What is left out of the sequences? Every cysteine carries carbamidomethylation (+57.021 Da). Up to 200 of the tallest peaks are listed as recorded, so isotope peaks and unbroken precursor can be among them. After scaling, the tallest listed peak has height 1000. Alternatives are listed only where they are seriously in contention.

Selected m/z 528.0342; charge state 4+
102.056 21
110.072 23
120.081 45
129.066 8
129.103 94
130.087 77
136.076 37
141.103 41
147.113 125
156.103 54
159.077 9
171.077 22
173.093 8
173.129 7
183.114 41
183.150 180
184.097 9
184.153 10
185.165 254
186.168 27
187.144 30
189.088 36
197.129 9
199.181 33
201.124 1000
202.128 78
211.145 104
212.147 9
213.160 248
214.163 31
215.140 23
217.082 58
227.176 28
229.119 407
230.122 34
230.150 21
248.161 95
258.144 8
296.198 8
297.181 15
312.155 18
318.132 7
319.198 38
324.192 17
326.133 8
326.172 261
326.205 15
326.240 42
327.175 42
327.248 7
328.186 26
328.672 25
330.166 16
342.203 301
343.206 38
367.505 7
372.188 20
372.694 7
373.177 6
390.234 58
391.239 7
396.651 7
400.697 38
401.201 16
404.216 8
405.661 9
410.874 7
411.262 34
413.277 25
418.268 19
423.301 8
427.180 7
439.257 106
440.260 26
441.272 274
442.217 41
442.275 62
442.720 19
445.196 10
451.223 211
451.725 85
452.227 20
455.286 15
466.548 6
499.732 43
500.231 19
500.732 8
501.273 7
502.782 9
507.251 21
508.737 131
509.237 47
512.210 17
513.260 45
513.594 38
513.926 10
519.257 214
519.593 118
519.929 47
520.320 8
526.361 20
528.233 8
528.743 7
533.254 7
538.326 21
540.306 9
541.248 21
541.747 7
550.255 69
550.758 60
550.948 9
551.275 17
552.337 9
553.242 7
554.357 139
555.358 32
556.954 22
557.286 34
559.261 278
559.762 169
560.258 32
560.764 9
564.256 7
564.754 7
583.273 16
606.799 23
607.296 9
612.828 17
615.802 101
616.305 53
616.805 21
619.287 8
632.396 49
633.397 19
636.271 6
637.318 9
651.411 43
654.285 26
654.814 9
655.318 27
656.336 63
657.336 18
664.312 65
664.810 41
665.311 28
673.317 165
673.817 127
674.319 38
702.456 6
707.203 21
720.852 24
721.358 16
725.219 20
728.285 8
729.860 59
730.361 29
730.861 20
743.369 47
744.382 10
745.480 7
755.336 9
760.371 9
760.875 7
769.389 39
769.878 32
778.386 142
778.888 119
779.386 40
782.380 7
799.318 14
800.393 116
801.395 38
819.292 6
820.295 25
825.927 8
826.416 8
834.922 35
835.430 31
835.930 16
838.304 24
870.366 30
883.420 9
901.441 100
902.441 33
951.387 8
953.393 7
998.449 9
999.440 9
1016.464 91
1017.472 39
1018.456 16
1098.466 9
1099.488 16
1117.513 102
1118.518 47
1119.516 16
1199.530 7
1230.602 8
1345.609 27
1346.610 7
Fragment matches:
| m/z | ion |
|---|---|
| 147.11 | y1 |
| 248.16 | y2 |
| 319.20 | y3 |
| 390.23 | y4 |
| 656.34 | y6 |
| 328.67 | y6++ |
| 743.37 | y7 |
| 372.19 | y7++ |
| 800.39 | y8 |
| 400.70 | y8++ |
| 901.44 | y9 |
| 451.22 | y9++ |
| 1016.46 | y10 |
| 508.74 | y10++ |
| 1117.51 | y11 |
| 559.26 | y11++ |
| 373.18 | y11+++ |
| 1230.60 | y12 |
| 615.80 | y12++ |
| 410.87 | y12+++ |
| 673.32 | y13++ |
| 729.86 | y14++ |
| 778.39 | y15++ |
| 519.26 | y15+++ |
| 834.92 | y16++ |
| 556.95 | y16+++ |
| 229.12 | b2 |
| 342.20 | b3 |
| 441.27 | b4 |
| 554.36 | b5 |
| 651.41 | b6 |
| 129.10 | y1-H2O |
| 130.09 | y1-NH3 |
| 230.15 | y2-H2O |
| 782.38 | y8-H2O |
| 883.42 | y9-H2O |
| 442.22 | y9-H2O++ |
| 998.45 | y10-H2O |
| 999.44 | y10-NH3 |
| 499.73 | y10-H2O++ |
| 550.26 | y11-H2O++ |
| 606.80 | y12-H2O++ |
| 664.31 | y13-H2O++ |
| 720.85 | y14-H2O++ |
| 769.88 | y15-NH3++ |
| 825.93 | y16-H2O++ |
| 826.42 | y16-NH3++ |
| 324.19 | b3-H2O |
| 201.12 | a2 |
| 413.28 | a4 |
| 526.36 | a5 |
| 159.08 | internal TG |
| 173.09 | internal AT |
| 183.15 | internal LP-CO |
| 185.17 | internal LV-CO |
| 187.14 | internal LT-CO |
| 189.09 | internal TD-CO |
| 197.13 | internal LT-H2O |
| 199.18 | internal IL-CO |
| 211.15 | internal LP |
| 213.16 | internal LV |
| 215.14 | internal LT |
| 217.08 | internal TD |
| 227.18 | internal IL |
| 312.16 | internal DLT-H2O |
| 318.13 | internal TDT |
| 326.17 | internal PLD |
| 330.17 | internal DLT |
| 423.30 | internal LVLP |
| 439.26 | internal LPLD |
| 445.20 | internal DLTD |
| 540.31 | internal PLDLT |
| 102.06 | imm. E |
| 110.07 | imm. H |
| 184.15 | internal LP-CO isotope |
| 186.17 | internal LV-CO isotope |
| 202.13 | a2 isotope |
| 212.15 | internal LP isotope |
| 214.16 | internal LV isotope |
| 230.12 | b2 isotope |
| 327.18 | internal PLD isotope |
| 343.21 | b3 isotope |
| 391.24 | y4 isotope |
| 401.20 | y8++ isotope |
| 440.26 | internal LPLD isotope |
| 442.28 | b4 isotope |
| 442.72 | y9-H2O++ isotope |
| 451.73 | y9++ isotope |
| 452.23 | y9++ 2nd isotope |
| 500.23 | y10-H2O++ isotope |
| 500.73 | y10-H2O++ 2nd isotope |
| 509.24 | y10++ isotope |
| 519.59 | y15+++ isotope |
| 519.93 | y15+++ 2nd isotope |
| 550.76 | y11-H2O++ isotope |
| 555.36 | b5 isotope |
| 557.29 | y16+++ isotope |
| 559.76 | y11++ isotope |
| 607.30 | y12-H2O++ isotope |
| 616.31 | y12++ isotope |
| 616.81 | y12++ 2nd isotope |
| 657.34 | y6 isotope |
| 664.81 | y13-H2O++ isotope |
| 665.31 | y13-H2O++ 2nd isotope |
| 673.82 | y13++ isotope |
| 674.32 | y13++ 2nd isotope |
| 721.36 | y14-H2O++ isotope |
| 730.36 | y14++ isotope |
| 730.86 | y14++ 2nd isotope |
| 778.89 | y15++ isotope |
| 779.39 | y15++ 2nd isotope |
| 801.40 | y8 isotope |
| 835.43 | y16++ isotope |
| 835.93 | y16++ 2nd isotope |
| 902.44 | y9 isotope |
| 1017.47 | y10 isotope |
| 1118.52 | y11 isotope |
| 1119.52 | y11 2nd isotope |
Putative peptide: DILVLPLDLTDTGSHEAATK
Confidence: 0.99
PTMs: none; Elemental formula: C92H153N23O33; Mass error: +3.6 ppm; Matched intensity: 86%; Bond coverage: 17 of 19; Species: Homo sapiens; Observed mass: 2108.108 Da

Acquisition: Derived from Homo sapiens. Sample conditions: material: colorectal tissue, microdissected cells (FFPE); clinical group: adenoma. Protease used: trypsin. The data were collected using HCD fragmentation.